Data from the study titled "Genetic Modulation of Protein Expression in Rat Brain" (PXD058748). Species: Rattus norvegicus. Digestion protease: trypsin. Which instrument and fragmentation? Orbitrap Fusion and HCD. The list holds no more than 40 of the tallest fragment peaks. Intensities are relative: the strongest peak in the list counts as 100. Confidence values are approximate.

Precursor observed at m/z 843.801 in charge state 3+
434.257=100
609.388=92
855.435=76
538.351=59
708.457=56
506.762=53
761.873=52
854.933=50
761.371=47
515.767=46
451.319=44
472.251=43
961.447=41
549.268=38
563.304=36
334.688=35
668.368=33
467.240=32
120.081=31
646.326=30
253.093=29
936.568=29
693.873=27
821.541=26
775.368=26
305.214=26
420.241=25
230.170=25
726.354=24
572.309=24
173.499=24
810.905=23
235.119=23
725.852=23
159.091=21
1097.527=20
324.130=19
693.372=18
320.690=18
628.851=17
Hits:
1) [+304.2071]-EPHFQSLLEAHDIVASK[+304.2071] - almost certain
Share of listed intensity explained: 68% | Bond coverage: 13 of 16 | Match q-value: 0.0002
Fragment ions: immonium F 120.081; int(PH) 235.119; int(HD) 253.093; tag ion 305.214; int(AHD) 324.130; b3++ 334.688; b1 434.257; y1 451.319; b5++ 472.251; b6-H2O++ 506.762; b6++ 515.767; y2 538.351; b7-H2O++ 563.304; b7++ 572.309; y3 609.388; b8++ 628.851; b3 668.368; b9++ 693.372; b9++ M+1 693.873; y4 708.457; y5 821.541; b12++ 854.933; b12++ M+1 855.435; y6 936.568